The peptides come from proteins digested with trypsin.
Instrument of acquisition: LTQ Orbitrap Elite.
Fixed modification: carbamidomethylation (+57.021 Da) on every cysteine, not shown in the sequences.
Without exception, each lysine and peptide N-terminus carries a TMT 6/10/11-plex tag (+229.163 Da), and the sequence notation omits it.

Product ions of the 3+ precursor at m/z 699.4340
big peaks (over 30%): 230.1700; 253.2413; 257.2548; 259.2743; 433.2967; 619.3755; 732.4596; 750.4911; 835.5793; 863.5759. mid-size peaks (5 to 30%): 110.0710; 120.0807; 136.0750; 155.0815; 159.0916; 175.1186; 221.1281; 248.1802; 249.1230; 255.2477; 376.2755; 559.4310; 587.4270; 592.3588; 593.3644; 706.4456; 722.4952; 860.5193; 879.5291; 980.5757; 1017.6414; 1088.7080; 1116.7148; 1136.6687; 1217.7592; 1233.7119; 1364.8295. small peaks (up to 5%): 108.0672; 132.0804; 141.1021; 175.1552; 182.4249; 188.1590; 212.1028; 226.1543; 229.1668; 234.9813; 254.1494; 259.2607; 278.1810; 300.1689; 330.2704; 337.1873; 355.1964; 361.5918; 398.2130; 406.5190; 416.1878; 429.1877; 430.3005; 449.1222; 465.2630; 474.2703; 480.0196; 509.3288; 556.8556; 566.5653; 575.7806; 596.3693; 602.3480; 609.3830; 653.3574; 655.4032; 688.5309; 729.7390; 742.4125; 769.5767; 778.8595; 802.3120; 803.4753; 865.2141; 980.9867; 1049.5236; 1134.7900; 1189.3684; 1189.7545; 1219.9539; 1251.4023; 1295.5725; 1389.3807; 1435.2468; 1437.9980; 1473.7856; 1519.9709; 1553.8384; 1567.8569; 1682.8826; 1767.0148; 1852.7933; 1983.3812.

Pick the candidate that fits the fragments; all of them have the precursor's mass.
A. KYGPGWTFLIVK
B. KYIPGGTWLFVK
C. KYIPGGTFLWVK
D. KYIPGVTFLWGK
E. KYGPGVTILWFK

Option D.

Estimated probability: 99%
Matched peaks:
376.28 y1
433.30 y2
619.38 y3
732.46 y4
879.53 y5
980.58 y6
1136.67 y8
1233.71 y9
587.43 b1
750.49 b2
863.58 b3
1017.64 b5
509.33 b5²⁺
1116.71 b6
1217.76 b7
609.38 b7²⁺
1364.83 b8
602.35 y3-NH3
559.43 a1
722.50 a2
835.58 a3
155.08 internal PG
221.13 internal TF-CO
249.12 internal TF
254.15 internal PGV
300.17 internal LW
355.20 internal PGVT
120.08 imm F
136.08 imm Y
159.09 imm W
230.17 cleaved tag